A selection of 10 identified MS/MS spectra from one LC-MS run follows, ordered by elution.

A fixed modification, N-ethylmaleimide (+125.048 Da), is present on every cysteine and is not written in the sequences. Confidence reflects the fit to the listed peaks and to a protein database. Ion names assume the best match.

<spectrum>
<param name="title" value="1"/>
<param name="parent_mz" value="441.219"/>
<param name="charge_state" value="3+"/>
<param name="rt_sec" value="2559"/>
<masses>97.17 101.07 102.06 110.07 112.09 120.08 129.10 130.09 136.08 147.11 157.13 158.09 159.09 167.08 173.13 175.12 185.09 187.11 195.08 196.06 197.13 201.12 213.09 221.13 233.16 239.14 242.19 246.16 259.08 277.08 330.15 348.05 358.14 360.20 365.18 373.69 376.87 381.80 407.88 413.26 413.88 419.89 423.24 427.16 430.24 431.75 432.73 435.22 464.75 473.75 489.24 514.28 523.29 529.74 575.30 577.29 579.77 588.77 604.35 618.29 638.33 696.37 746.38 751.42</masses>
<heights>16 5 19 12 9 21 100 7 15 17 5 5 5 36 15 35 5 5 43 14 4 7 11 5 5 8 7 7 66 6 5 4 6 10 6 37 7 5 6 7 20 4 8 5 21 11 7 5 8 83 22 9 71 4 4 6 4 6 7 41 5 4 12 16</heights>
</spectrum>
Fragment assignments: {"a1+": 102.06, "R-NH3 immonium": 112.09, "y1-NH3+": 158.09, "internal SL-CO": 173.13, "y1+": 175.12, "internal VS": 187.11, "internal SL": 201.12, "b2-CH4SO+": 213.09, "internal LK": 242.19, "y2+": 246.16, "b2-H2O+": 259.08, "b2+": 277.08, "b3-H2O+": 358.14, "y3+": 360.20, "y6-NH3++": 365.18, "y6++": 373.69, "prec-CH4SO+++": 419.89, "y7++": 430.24, "y8-H2O++": 464.75, "y8++": 473.75, "y4+": 489.24, "y9-H2O++": 514.28, "y9++": 523.29, "y5+": 618.29, "y6+": 746.38}
ID: EM[Oxidation]VSLKEENAR
How sure: confident, 99%
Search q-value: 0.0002 | From protein: non-specific serine/threonine protein kinase (sti, M9PI41) | Neutral mass: 1320.635 Da | Order taken from the database: E1-M2

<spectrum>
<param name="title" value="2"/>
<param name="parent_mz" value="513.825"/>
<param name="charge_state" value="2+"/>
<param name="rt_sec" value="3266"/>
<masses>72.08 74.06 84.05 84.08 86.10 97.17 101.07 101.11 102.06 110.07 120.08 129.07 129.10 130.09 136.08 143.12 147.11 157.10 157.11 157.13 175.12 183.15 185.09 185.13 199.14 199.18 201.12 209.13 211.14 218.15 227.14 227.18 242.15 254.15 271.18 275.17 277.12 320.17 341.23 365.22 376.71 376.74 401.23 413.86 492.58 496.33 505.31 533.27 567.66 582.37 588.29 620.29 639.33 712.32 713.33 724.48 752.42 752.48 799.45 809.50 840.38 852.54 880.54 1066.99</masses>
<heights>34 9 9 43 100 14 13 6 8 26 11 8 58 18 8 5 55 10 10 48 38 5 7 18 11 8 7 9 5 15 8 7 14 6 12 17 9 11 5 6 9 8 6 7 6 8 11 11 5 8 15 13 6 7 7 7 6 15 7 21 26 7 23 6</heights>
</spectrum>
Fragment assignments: {"V immonium": 72.08, "K-NH3 immonium": 84.08, "L/I immonium": 86.10, "K immonium": 101.11, "y1-H2O+": 129.10, "y1-NH3+": 130.09, "y1+": 147.11, "y2-NH3+": 201.12, "y2+": 218.15, "y3+": 275.17, "b6++": 341.23, "b7++": 376.74, "prec-NH3++": 505.31, "b5+": 582.37, "a7+": 724.48, "b7+": 752.48, "b8+": 809.50, "a9+": 852.54, "b9+": 880.54}
ID: RVIVNVAGAK
How sure: confident, 98%
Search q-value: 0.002 | From protein: Bifunctional glutamate/proline--tRNA ligase (GluProRS, P28668) | Neutral mass: 1025.635 Da | Order taken from the database: R1-N5

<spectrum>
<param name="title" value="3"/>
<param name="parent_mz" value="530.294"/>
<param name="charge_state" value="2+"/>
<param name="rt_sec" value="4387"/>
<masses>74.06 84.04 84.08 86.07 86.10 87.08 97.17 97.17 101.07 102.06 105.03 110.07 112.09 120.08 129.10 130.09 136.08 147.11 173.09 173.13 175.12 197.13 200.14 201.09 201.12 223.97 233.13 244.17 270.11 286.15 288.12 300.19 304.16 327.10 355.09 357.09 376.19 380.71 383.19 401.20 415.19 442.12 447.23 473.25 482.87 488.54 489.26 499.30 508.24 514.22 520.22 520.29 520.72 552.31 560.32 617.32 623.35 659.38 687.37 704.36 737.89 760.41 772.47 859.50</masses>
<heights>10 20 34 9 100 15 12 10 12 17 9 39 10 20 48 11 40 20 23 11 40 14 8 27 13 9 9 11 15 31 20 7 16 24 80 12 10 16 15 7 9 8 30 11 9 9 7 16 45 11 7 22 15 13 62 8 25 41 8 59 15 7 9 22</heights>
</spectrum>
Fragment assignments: {"E-H2O immonium": 84.04, "L/I immonium": 86.10, "E immonium": 102.06, "R-NH3 immonium": 112.09, "a2+": 173.09, "y1+": 175.12, "b2+": 201.09, "b3-H2O+": 270.11, "b3+": 288.12, "internal SLV": 300.19, "y3+": 376.19, "b4-H2O+": 383.19, "b4+": 401.20, "y4+": 447.23, "y5+": 560.32, "y6+": 659.38, "y7+": 772.47, "y8+": 859.50}
ID: AESLVIASNR
How sure: confident, 99%
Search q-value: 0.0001 | From protein: NudC domain-containing protein 1 (HSP20, Q9VYT5) | Neutral mass: 1058.573 Da | Order taken from the database: A1-E2, S8-N9

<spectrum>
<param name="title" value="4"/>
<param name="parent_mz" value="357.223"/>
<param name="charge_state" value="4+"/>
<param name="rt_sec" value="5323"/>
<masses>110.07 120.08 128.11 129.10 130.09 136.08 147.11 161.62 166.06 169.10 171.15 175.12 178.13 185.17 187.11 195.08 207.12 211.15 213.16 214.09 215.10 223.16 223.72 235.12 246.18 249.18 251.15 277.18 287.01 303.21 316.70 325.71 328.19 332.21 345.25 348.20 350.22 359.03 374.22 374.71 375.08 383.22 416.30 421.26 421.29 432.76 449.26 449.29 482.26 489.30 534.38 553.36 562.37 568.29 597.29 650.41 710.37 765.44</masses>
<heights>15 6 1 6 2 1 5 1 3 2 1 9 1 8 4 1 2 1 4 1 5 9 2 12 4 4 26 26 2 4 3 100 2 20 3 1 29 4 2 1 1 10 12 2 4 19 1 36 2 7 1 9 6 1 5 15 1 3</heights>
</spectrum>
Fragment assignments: {"H immonium": 110.07, "y1+": 175.12, "internal LV-CO": 185.17, "internal VD-CO": 187.11, "internal PH-CO": 207.12, "internal LV": 213.16, "internal VD": 215.10, "a2+": 223.16, "internal PH": 235.12, "b2+": 251.15, "y4++": 277.18, "y2+": 303.21, "y5++": 325.71, "internal IVD": 328.19, "b3-H2O+": 332.21, "internal PHI": 348.20, "b3+": 350.22, "y6-H2O++": 374.22, "y6-NH3++": 374.71, "y6++": 383.22, "y3+": 416.30, "a4+": 421.29, "y7++": 432.76, "b4+": 449.29, "y8++": 489.30, "a5+": 534.38, "y4+": 553.36, "b5+": 562.37, "y5+": 650.41, "y6+": 765.44}
ID: HLVVIVDPHIKR
How sure: confident, 99%
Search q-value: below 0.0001 | From protein: Glucosidase II subunit alpha (GCS2alpha, Q7KMM4) | Neutral mass: 1424.863 Da | Order taken from the database: H1-L2

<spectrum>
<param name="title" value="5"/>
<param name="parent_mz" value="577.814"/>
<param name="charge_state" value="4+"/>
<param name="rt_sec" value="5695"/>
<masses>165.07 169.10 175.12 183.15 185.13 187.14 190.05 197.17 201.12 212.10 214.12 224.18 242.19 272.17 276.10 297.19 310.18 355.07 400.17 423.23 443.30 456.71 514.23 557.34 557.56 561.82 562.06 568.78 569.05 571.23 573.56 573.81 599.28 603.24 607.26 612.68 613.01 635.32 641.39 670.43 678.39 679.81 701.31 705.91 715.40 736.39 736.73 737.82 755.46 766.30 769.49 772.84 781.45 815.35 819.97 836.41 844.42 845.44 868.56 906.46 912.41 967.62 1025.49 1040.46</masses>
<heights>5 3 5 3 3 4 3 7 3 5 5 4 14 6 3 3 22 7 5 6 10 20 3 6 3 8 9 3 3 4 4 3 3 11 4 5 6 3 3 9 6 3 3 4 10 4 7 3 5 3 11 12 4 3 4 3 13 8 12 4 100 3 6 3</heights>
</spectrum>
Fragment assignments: {"b2-CH4SO+": 212.10, "b2+": 276.10, "internal PAK": 297.19, "b7++": 400.17, "y4+": 443.30, "b9++": 514.23, "y5+": 557.34, "prec-CH4SO++++": 561.82, "prec-CH4SO++++ isotope": 562.06, "b5+": 571.23, "prec-NH3++++": 573.56, "prec-NH3++++ isotope": 573.81, "b11++": 607.26, "y12++": 641.39, "y6+": 670.43, "y19+++": 678.39, "y13++": 705.91, "y14++": 755.46, "y7+": 769.49, "y15++": 819.97, "y8+": 868.56, "y9+": 967.62}
ID: M[Oxidation]QTGHVEVEADKVVVLNPAKK
How sure: confident, 99%
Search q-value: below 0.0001 | From protein: Aspartyl-tRNA synthetase, mitochondrial, isoform D (AspRS-m, M9PDL2) | Neutral mass: 2307.227 Da | Order taken from the database: M1-Q2, T3-H5, A10-D11, P18-K21
Probably mixed in: KIPNFEDYK (2+, m/z 577.30): b2+ 242.19, y2+ 310.18, y5+ 701.31, y6+ 815.35, b7+ 844.42, y7+ 912.41, y8+ 1025.49

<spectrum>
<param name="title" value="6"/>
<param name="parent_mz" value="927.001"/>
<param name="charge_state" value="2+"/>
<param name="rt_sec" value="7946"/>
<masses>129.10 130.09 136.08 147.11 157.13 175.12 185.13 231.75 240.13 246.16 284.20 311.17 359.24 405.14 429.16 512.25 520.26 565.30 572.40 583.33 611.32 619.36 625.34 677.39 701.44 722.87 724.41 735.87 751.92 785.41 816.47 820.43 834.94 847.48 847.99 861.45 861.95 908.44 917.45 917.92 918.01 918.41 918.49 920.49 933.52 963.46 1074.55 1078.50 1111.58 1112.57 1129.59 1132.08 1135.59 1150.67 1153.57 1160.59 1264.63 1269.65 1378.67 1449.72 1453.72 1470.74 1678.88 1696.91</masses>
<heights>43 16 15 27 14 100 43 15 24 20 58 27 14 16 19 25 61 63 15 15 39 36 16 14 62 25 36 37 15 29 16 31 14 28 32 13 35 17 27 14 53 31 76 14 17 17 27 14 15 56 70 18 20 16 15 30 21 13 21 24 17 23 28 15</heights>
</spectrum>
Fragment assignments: {"a2+": 157.13, "y1+": 175.12, "b2+": 185.13, "b3+": 284.20, "internal PSED": 429.16, "y9++": 565.30, "y4+": 572.40, "a5+": 583.33, "b5+": 611.32, "y5+": 701.44, "b6+": 724.41, "y11++": 735.87, "y12++": 785.41, "y6+": 816.47, "y13++": 834.94, "y14-H2O++": 861.45, "y14-NH3++": 861.95, "prec-NH3++": 918.49, "y9-H2O+": 1111.58, "y9-NH3+": 1112.57, "y9+": 1129.59, "y11-NH3+": 1453.72, "y11+": 1470.74, "b14+": 1678.88}
ID: IAVVCIPSEDELKRR
How sure: confident, 99%
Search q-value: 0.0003 | Neutral mass: 1851.987 Da | Order taken from the database: I1-A2, P7-E9, L12-R14

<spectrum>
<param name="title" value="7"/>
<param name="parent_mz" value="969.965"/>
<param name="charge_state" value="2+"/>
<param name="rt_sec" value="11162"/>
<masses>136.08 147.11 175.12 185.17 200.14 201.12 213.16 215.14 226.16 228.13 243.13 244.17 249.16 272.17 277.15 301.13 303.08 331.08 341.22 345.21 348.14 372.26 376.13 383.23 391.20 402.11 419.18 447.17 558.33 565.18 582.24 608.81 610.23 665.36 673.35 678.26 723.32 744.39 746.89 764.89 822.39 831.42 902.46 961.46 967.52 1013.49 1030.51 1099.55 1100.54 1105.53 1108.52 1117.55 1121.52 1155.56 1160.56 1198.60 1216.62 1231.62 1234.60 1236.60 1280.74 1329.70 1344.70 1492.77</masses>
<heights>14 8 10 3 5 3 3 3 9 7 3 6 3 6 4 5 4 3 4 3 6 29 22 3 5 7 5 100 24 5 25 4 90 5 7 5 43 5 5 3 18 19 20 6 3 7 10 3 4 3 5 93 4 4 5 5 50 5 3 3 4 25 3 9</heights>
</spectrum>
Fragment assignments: {"Y immonium": 136.08, "y1+": 147.11, "internal LV-CO": 185.17, "internal LV": 213.16, "internal PK": 226.16, "internal YL-CO": 249.16, "internal YL": 277.15, "a2+": 348.14, "y3+": 372.26, "b2+": 376.13, "a3+": 419.18, "b3+": 447.17, "y5+": 558.33, "a4+": 582.24, "y12++": 608.81, "b4+": 610.23, "y13++": 665.36, "y6+": 673.35, "b5+": 723.32, "y7+": 744.39, "y14++": 746.89, "b6+": 822.39, "y8+": 831.42, "y9+": 902.46, "prec-NH3++": 961.46, "y10-NH3+": 1013.49, "y10+": 1030.51, "y11-H2O+": 1099.55, "b9+": 1108.52, "y11+": 1117.55, "y12-H2O+": 1198.60, "y12+": 1216.62, "y13+": 1329.70, "y14+": 1492.77}
ID: CFAYLVSQASADGEPKK
How sure: fairly confident, 95%
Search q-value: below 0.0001 | Neutral mass: 1937.915 Da | Order taken from the database: C1-F2, G13-E14, P15-K16

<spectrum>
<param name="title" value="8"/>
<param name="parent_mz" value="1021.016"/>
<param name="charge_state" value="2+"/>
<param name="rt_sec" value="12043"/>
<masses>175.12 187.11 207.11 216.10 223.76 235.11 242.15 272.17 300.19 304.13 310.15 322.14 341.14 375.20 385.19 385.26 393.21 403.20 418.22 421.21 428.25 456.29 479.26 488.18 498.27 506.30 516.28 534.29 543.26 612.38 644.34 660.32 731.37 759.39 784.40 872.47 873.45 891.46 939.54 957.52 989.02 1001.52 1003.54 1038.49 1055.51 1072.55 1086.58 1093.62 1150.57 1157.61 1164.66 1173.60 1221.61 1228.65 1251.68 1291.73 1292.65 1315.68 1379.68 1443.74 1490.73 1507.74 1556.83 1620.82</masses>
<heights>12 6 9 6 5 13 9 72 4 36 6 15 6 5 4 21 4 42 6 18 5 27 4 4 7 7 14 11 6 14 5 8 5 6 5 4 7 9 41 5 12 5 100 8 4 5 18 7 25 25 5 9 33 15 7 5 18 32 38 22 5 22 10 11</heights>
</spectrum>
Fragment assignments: {"y1+": 175.12, "internal SV": 187.11, "a2+": 207.11, "internal QS": 216.10, "b2+": 235.11, "internal LQ": 242.15, "y2+": 272.17, "internal SVL": 300.19, "b3-H2O+": 304.13, "b3+": 322.14, "y3+": 385.26, "a4+": 393.21, "b4-H2O+": 403.20, "b4+": 421.21, "internal SVLQ": 428.25, "y4+": 456.29, "a5+": 506.30, "b5-H2O+": 516.28, "b5+": 534.29, "y6+": 612.38, "b6-H2O+": 644.34, "b7-H2O+": 731.37, "b9-H2O+": 873.45, "b9+": 891.46, "y9-CH4SO+": 939.54, "prec-CH4SO++": 989.02, "y9+": 1003.54, "b10+": 1038.49, "y10-CH4SO+": 1086.58, "y10+": 1150.57, "y11-CH4SO+": 1157.61, "y11+": 1221.61, "y12-CH4SO+": 1228.65, "y12+": 1292.65, "y13-CH4SO+": 1315.68, "y13+": 1379.68, "y14-CH4SO+": 1443.74, "y14-NH3+": 1490.73, "y14+": 1507.74, "y15-CH4SO+": 1556.83, "y15+": 1620.82}
ID: SFSVLQSAAM[Oxidation]PFM[Oxidation]GVALPR
How sure: confident, 99%
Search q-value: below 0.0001 | From protein: Exportin-2 (Cse1, Q9XZU1) | Neutral mass: 2040.017 Da | Order taken from the database: S1-F2, P11-M13, G14-V15

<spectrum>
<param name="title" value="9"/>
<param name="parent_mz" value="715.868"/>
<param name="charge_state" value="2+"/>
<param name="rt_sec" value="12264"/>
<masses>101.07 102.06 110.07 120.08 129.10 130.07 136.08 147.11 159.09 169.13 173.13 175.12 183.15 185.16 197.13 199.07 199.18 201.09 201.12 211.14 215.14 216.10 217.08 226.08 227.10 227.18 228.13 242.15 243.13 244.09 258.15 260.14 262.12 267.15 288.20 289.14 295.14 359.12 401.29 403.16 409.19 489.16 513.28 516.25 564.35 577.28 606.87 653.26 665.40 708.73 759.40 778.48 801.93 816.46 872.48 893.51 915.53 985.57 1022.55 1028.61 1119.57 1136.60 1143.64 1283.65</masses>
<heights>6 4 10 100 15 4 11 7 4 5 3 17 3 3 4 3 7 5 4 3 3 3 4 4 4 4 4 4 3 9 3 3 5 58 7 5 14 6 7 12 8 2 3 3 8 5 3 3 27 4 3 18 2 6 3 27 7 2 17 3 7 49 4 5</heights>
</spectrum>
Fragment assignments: {"E immonium": 102.06, "F immonium": 120.08, "Y immonium": 136.08, "y1+": 175.12, "internal IT-H2O": 197.13, "internal LL-CO": 199.18, "internal IT": 215.14, "internal NE-CO": 216.10, "internal NE-H2O": 226.08, "internal LL": 227.18, "internal NE": 244.09, "internal FN": 262.12, "a2+": 267.15, "y2+": 288.20, "b2+": 295.14, "internal NED": 359.12, "y3+": 401.29, "b3+": 409.19, "y4+": 564.35, "b5+": 653.26, "y5+": 665.40, "y6+": 778.48, "y7+": 893.51, "y8+": 1022.55, "y9-NH3+": 1119.57, "y9+": 1136.60, "y10+": 1283.65}
ID: FFNEDITYLLR
How sure: confident, 99%
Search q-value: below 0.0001 | From protein: SUMO-activating enzyme subunit (Uba2, Q7KJV6) | Neutral mass: 1429.721 Da | Order taken from the database: none

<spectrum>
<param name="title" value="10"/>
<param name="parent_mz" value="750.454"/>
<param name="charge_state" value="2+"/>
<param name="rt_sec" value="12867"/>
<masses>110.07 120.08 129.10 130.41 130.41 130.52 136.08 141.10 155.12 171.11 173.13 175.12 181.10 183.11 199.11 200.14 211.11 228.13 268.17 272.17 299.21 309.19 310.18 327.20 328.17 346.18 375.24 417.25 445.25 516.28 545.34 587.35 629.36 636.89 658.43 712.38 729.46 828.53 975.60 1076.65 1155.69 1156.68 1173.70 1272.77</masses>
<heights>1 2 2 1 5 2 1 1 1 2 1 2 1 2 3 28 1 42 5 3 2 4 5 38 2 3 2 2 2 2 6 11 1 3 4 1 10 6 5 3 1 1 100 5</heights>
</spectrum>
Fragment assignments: {"F immonium": 120.08, "internal VA": 171.11, "y1+": 175.12, "internal PT-H2O": 181.10, "internal PT": 199.11, "a2+": 200.14, "b2-NH3+": 211.11, "b2+": 228.13, "a3+": 299.21, "b3-H2O+": 309.19, "b3-NH3+": 310.18, "b3+": 327.20, "internal PTF-H2O": 328.17, "internal PTF": 346.18, "y3+": 375.24, "internal VPTF": 445.25, "internal PTFVA": 516.28, "y5+": 545.34, "y11++": 587.35, "internal PTFVAL": 629.36, "y12++": 636.89, "y6+": 658.43, "y7+": 729.46, "y8+": 828.53, "y9+": 975.60, "y10+": 1076.65, "y11-H2O+": 1155.69, "y11-NH3+": 1156.68, "y11+": 1173.70, "y12+": 1272.77}
ID: NLVPTFVALGLSLR
How sure: confident, 99%
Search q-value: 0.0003 | From protein: Not1, isoform H (Not1, A0A0B4LEZ3) | Neutral mass: 1498.893 Da | Order taken from the database: N1-L2, G10-L11, S12-L13

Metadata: Species sampled: Drosophila melanogaster. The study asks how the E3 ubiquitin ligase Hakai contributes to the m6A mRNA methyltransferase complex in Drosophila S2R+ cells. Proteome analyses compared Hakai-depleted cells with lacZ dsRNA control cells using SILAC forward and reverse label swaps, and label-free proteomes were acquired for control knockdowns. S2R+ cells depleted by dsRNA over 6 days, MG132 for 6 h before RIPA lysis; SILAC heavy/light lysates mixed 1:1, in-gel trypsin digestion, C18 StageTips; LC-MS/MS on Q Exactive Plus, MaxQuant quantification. The sample: strain: S2R+; material: cells; genotype: control knockdown (lacZ dsRNA). The digestion used trypsin. The peptide ions were fragmented by HCD; the mass spectrometer was Q Exactive Plus.